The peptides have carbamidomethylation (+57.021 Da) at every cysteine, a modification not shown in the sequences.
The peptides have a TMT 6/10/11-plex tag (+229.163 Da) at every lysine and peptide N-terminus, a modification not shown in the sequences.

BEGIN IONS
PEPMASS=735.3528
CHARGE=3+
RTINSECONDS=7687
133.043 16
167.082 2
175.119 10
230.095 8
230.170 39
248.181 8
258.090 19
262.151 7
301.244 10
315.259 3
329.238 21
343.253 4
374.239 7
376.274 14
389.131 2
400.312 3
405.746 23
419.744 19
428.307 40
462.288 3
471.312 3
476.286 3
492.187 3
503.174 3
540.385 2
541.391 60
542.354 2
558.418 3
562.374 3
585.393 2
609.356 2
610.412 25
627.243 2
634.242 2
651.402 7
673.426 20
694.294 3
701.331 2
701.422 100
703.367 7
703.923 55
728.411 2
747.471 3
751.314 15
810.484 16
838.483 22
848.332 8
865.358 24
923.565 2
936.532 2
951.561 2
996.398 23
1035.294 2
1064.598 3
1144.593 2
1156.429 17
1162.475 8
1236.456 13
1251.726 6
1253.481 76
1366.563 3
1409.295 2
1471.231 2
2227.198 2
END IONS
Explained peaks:
  175.119 y1
  262.151 y2
  694.294 y6
  751.314 y7
  865.358 y8
  996.398 y9
  1156.429 y10
  1253.481 y11
  627.243 y11++
  1366.563 y12
  329.238 b1
  428.307 b2
  541.391 b3
  701.422 b4
  838.483 b5
  419.744 b5++
  951.561 b6
  476.286 b6++
  492.187 y4-NH3
  848.332 y8-NH3
  1236.456 y11-NH3
  301.244 a1
  400.312 a2
  673.426 a4
  810.484 a5
  923.565 a6
  230.095 int(PC-CO)
  258.090 int(PC)
  389.131 int(PCM)
  503.174 int(PCMN)
  133.043 imm C(cam)
  230.170 whole tag
Proposed peptide: VVICHLPCMNGGQCSSR [very high]
PTMs: only the fixed ones
Chemical formula: C86[13C]4H151N28[15N]O27S4
Calculated monoisotopic mass: 2203.0322 Da
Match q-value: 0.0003
Protein match: Latent-transforming growth factor beta-binding protein 1 (LTBP1, Q14766)
Protein positions: 400-416
Order not shown by the fragments: G12-S15

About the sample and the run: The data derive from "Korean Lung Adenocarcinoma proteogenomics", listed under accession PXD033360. The sample material stems from Homo sapiens. Proteogenomic study of lung adenocarcinoma in never-smokers lacking EGFR and ALK alterations, integrating genome, transcriptome and TMT-based proteome and phosphoproteome of tumors and adjacent normal tissue. Tumors were classified into proliferation, immune, angiogenesis and metabolism subgroups with distinct outcomes. Each run is one high-pH fraction of a TMT 10-plex set mixing several patients' samples. Sample conditions: material: lung tissue; clinical group: never-smoker lung adenocarcinoma without EGFR or ALK alteration; extract: tryptic peptides, high-pH reversed-phase fraction, global proteome; fraction: 18. Digested with trypsin. Which instrument and fragmentation? Q Exactive and HCD.